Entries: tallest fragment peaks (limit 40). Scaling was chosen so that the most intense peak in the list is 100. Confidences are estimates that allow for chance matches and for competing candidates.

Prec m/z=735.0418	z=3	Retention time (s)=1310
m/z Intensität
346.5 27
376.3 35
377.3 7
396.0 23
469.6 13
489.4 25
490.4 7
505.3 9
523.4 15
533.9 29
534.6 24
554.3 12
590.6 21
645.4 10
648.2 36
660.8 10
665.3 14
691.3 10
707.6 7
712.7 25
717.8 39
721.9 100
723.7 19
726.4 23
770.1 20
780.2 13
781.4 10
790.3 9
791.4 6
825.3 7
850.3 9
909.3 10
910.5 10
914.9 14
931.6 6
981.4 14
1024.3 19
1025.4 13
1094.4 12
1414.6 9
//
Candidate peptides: {"(tmt)-IPNHVFEIDEDC(cam)EK(tmt)": 0.99}
From protein: Dedicator of cytokinesis protein 11 (DOCK11, Q5JSL3)
Position in protein: 139-152
Taxon: Homo sapiens
Measured neutral mass: 2202.104 Da
Order not shown by the fragments: I1-N3
Peak labels: 376.3 [y(1)+], 505.3 [y(2)+], 665.3 [y(3)+], 780.2 [y(4)+], 909.3 [y(5)+], 1024.3 [y(6)+], 707.6 [y(9)++], 825.3 [y(11)++], 554.3 [b(3)+], 691.3 [b(4)+], 346.5 [b(4)++], 790.3 [b(5)+], 396.0 [b(5)++], 469.6 [b(6)++], 533.9 [b(7)++], 590.6 [b(8)++], 648.2 [b(9)++], 712.7 [b(10)++], 770.1 [b(11)++], 850.3 [b(12)++], 914.9 [b(13)++], 377.3 [y(1)+ 13C], 1025.4 [y(6)+ 13C]

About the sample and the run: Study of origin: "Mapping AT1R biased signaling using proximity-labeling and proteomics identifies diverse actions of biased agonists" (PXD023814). The biological source of the sample is Homo sapiens. Sample details: material: cells (streptavidin-enriched proximity-labeled proteins); genotype: doxycycline-inducible AT1R-APEX overexpression; extract: biotin-streptavidin enrichment; method: TMT multiplexed labeling, Orbitrap. Cleavage enzyme: trypsin. MS2 fragmentation method: CID. Fragment tolerance: 0.5 m/z.